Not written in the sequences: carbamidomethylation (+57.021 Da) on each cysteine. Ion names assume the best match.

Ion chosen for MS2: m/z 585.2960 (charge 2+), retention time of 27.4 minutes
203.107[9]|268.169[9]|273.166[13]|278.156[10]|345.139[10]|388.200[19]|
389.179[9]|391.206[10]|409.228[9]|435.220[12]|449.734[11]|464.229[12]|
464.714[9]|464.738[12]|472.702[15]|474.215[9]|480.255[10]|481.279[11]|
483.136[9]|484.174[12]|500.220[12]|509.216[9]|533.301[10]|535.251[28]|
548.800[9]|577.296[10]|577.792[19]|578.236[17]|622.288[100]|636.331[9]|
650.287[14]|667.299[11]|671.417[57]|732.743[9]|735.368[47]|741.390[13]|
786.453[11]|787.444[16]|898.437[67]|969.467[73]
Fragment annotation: y2 +MK at 278.156, y4 +EQ at 535.251, y5 +S at 622.288, y6 +I at 735.368, y7 +Y at 898.437, y8 +A at 969.467, b4 at 435.220, y3-18 at 388.200, y3-17 at 389.179, int(SEQ) at 345.139
Possible peptides: {"TVAYISEQMK": "confident, 99%"}
Molecular formula: C51H84N12O17S
Monoisotopic mass: 1168.5798 Da
Share of listed intensity explained: 49%
Bond coverage: 6 of 9
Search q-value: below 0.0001
Taxon: Caulobacter vibrioides
Observed mass: 1168.577 Da
Residues whose order the peaks leave open: T1-V2, E7-Q8, M9-K10

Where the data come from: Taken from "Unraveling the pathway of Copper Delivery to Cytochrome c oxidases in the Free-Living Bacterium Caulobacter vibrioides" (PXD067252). Species: Caulobacter vibrioides NA1000. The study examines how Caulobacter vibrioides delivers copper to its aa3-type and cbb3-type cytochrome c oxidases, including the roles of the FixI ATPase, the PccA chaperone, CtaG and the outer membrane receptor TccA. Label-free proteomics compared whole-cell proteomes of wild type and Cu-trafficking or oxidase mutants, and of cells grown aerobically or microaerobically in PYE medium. Conditions of this sample: strain: NA1000; material: whole cells. Digestion: trypsin. The mass spectrometer used for acquisition was timsTOF Pro.